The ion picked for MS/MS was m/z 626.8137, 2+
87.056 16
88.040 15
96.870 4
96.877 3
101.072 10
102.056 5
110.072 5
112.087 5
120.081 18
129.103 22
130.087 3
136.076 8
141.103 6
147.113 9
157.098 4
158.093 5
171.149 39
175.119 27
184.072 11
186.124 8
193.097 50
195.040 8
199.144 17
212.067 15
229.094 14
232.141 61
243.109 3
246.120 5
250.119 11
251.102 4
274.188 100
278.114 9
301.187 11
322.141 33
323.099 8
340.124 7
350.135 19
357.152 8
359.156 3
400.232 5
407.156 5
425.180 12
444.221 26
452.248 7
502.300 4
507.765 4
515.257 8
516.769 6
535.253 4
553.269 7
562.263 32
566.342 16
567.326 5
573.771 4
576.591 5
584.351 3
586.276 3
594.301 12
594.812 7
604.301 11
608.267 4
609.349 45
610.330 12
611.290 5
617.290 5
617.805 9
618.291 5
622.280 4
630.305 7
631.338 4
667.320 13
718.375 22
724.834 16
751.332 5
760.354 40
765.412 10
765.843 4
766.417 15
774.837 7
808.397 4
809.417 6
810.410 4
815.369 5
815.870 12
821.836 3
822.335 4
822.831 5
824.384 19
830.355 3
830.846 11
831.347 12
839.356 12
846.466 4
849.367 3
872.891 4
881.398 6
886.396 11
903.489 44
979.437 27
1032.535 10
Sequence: (cam)-YEGKSELDVR, 80%; something else, 20%
Ions assigned: 88.040 = imm. D; 102.056 = imm. E; 112.087 = imm. R-17; 136.076 = imm. Y; 158.093 = y1-17; 175.119 = y1; 193.097 = a1; 274.188 = y2; 322.141 = a2; 350.135 = b2; 407.156 = b3; 452.248 = y8^2; 502.300 = y4; 507.765 = y9-18^2; 516.769 = y9^2; 535.253 = b4; 617.805 = precursor-18^2; 622.280 = b5; 631.338 = y5; 718.375 = y6; 751.332 = b6; 846.466 = y7; 903.489 = y8; 979.437 = b8; 1032.535 = y9

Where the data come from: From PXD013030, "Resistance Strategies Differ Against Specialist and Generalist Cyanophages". Recorded for this sample: organism: Synechococcus; treatment: cyanophage infection. The digestion used trypsin. The spectra come from Q Exactive, and fragmentation was by HCD.